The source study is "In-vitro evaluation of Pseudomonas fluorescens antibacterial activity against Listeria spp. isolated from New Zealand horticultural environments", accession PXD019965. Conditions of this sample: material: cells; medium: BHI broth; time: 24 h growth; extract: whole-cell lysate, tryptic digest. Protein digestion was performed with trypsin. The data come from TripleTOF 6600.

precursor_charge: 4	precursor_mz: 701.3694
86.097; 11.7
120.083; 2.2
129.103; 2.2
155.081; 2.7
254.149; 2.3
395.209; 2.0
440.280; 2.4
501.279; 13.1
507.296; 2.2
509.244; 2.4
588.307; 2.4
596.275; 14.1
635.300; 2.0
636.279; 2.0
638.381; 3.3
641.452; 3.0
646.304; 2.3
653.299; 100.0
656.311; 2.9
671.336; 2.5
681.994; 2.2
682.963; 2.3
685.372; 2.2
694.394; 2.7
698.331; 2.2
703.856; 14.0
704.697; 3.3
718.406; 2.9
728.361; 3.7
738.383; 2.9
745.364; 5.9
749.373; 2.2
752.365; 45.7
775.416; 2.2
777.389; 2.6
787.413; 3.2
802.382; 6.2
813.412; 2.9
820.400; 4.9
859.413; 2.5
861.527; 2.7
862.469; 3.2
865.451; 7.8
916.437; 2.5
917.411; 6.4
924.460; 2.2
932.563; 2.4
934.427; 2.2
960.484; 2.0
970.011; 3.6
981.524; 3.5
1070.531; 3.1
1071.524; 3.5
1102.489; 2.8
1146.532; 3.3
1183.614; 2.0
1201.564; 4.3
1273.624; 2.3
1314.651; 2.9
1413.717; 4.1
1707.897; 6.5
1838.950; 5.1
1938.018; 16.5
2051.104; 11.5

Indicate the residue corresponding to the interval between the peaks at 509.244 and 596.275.
A residue mass of 87.032, that of serine (S), matches the observed gap of 87.031.

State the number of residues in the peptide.
A total of 27 residues.

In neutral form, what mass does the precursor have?
2801.448 Da, where the mass equals 4 times (m/z − 1.00728).

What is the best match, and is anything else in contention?
GPVATVLVQDGTLRQGDMVLVGSNYGR [99%]

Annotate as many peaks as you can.
86.097 [immonium L/I], 155.081 [b(2)], 254.149 [b(3)], 395.209 [y(3)], 507.296 [b(6)-H2O], 509.244 [y(4)], 596.275 [y(5)], 636.279 [y(6)-NH3], 638.381 [b(7)], 653.299 [y(6)], 698.331 [y(13)++], 752.365 [y(7)], 865.451 [y(8)], 960.484 [y(18)-H2O++], 1314.651 [b(26)++], 1707.897 [b(17)], 1838.950 [b(18)], 1938.018 [b(19)], 2051.104 [b(20)]